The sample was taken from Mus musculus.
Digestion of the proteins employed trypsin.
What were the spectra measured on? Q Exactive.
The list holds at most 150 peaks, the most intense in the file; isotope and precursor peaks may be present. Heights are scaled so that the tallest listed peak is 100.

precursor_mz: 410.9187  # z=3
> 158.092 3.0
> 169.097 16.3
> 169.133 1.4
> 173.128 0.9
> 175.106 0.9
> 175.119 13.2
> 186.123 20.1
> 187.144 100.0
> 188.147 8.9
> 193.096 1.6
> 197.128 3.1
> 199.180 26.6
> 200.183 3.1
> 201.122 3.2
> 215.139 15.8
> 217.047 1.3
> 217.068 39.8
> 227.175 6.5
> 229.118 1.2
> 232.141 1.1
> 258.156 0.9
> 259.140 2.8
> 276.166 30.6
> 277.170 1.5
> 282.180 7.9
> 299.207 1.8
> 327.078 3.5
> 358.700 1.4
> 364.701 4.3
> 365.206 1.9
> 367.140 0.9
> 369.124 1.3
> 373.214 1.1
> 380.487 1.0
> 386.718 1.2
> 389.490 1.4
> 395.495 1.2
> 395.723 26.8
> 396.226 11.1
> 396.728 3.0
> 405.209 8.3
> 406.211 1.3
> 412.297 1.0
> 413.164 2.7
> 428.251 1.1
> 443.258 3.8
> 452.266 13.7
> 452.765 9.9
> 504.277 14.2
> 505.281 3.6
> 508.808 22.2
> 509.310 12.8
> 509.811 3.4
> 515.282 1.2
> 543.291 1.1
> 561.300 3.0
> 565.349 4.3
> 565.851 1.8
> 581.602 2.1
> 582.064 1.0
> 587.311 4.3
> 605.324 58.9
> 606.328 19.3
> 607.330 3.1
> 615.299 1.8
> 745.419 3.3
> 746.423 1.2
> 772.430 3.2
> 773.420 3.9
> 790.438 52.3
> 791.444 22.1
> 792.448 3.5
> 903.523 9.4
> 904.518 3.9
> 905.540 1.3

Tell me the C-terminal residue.
R = arginine.

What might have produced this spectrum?
1. TLILRAGVTMR [90%]

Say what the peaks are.
187.144 a2, 790.438 y7, 395.723 y7²⁺, 199.180 int(LI-CO), 508.808 y9²⁺, 791.444 y7 isotope, 215.139 b2, 452.266 y8²⁺, 175.119 y1, 509.310 y9²⁺ isotope, 396.226 y7²⁺ isotope, 452.765 y8²⁺ isotope, 903.523 y8, 188.147 a2 isotope, 227.175 int(LI), 565.349 y10²⁺, 773.420 y7-NH3, 443.258 y8-H2O²⁺, 792.448 y7 2nd isotope, 509.811 y9²⁺ 2nd isotope, 201.122 int(VT), 772.430 y7-H2O, 197.128 b2-H2O, 200.183 int(LI-CO) isotope, 158.092 y1-NH3, 396.728 y7²⁺ 2nd isotope, 299.207 b5²⁺, 565.851 y10²⁺ isotope, 386.718 y7-H2O²⁺, 173.128 int(VT-CO)

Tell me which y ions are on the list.
y1, y7, y8, y9 and y10.